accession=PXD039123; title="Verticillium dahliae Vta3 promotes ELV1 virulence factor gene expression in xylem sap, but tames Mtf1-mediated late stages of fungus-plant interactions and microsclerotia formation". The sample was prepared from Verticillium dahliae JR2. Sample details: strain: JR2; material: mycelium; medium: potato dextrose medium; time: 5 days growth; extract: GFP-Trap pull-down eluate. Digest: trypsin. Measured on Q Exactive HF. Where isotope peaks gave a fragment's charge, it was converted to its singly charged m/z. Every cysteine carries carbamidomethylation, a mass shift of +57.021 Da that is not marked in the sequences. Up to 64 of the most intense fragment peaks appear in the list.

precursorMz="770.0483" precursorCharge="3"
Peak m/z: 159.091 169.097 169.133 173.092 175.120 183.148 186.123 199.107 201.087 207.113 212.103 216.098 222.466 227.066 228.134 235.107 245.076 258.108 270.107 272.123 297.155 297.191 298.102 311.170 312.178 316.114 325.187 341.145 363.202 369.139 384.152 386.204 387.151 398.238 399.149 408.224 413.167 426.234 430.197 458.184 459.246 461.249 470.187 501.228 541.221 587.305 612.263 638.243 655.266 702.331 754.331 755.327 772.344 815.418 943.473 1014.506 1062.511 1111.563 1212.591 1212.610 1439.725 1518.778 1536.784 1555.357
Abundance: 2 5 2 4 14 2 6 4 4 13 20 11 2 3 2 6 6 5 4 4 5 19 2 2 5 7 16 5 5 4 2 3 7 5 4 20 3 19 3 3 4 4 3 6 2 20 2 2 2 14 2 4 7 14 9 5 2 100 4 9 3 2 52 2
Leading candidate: AAEDATNVPGGLTPAQLDQFHR [0.99]
Mods: none
Chemical formula: C99H154N30O34
Matched intensity: 75%
Cleavages seen: 15 of 21
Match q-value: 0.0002
Species: Verticillium dahliae
Order not shown by the fragments: A1-E3, T6-V8, G10-L12
Peak annotations:
y1 175.120
y2 312.178
y3 459.246
y4 587.305
y5 702.331
y6 815.418
y7 943.473
y8 1014.506
y9 1111.563
y10 1212.610
y13 1439.725
y14 1536.784
b3 272.123
b4 387.151
b5 458.184
b8 772.344
y14-H2O 1518.778
b4-H2O 369.139
b6-H2O 541.221
b7-H2O 655.266
b8-H2O 754.331
b8-NH3 755.327
int PA 169.097
int AT 173.092
int TP 199.107
int AE 201.087
int PGG 212.103
int TN 216.098
int ED-H2O 227.066
int GGL 228.134
int ED 245.076
int PAQ 297.155
int AED-H2O 298.102
int NVP 311.170
int AED 316.114
int PGGL 325.187
int ATNV 386.204
int PGGLT 426.234